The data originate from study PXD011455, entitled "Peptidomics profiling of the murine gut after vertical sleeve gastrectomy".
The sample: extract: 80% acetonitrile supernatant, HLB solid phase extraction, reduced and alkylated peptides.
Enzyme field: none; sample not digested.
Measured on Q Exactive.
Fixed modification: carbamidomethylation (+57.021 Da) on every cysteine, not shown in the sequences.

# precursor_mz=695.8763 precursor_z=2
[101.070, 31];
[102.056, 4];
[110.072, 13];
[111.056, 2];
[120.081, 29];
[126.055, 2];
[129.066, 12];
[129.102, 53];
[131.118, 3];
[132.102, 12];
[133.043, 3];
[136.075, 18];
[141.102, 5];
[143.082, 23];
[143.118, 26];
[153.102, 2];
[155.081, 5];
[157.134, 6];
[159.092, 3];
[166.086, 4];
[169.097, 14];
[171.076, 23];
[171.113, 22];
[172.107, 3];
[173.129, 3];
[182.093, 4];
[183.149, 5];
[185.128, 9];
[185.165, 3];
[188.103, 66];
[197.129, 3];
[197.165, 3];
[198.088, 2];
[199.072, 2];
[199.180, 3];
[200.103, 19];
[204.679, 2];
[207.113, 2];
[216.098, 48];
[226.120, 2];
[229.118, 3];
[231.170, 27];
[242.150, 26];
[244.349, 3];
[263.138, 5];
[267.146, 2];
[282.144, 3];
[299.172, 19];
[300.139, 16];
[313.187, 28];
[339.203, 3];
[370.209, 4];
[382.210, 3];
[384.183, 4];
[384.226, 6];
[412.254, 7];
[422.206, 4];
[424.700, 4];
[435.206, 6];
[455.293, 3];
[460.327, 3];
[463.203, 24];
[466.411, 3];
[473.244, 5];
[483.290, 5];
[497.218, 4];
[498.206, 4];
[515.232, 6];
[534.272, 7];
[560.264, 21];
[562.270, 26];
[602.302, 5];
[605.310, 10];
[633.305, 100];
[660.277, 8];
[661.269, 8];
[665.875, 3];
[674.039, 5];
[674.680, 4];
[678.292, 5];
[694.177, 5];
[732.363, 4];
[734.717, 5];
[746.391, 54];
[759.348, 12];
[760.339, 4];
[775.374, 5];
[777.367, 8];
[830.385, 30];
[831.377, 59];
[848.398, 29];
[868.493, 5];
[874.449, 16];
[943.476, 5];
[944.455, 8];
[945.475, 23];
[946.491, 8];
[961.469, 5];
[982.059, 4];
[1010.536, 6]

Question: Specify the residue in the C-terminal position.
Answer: It is leucine or isoleucine (L/I).

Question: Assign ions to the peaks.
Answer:
132.102 y(1)+
231.170 y(2)+
216.098 b(2)+
384.183 b(4)+
515.232 b(5)+
678.292 b(6)+
777.367 b(7)+
848.398 b(8)+
961.469 b(9)+
412.254 y(4)-H2O+
198.088 b(2)-H2O+
199.072 b(2)-NH3+
497.218 b(5)-H2O+
498.206 b(5)-NH3+
660.277 b(6)-H2O+
661.269 b(6)-NH3+
759.348 b(7)-H2O+
760.339 b(7)-NH3+
830.385 b(8)-H2O+
831.377 b(8)-NH3+
943.476 b(9)-H2O+
944.455 b(9)-NH3+
188.103 a(2)+
299.172 int. QAV
300.139 int. PAM
313.187 int. AIQ
384.226 int. AIQA
463.203 int. PAMY
562.270 int. PAMYV
633.305 int. PAMYVA
101.070 Imm-Q
136.075 Imm-Y

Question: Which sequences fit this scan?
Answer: NTPAMYVAIQAVL
Posterior probability: 99%

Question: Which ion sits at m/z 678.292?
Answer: The peak at m/z 678.292 is b(6)+: the first 6 residues (NTPAMY), charge 1+.

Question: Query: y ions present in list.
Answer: y1 and y2.

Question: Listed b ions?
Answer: b2, b4, b5, b6, b7, b8 and b9.

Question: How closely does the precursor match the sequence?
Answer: m/z calculated: 695.8736. Resulting error: +3.9 ppm.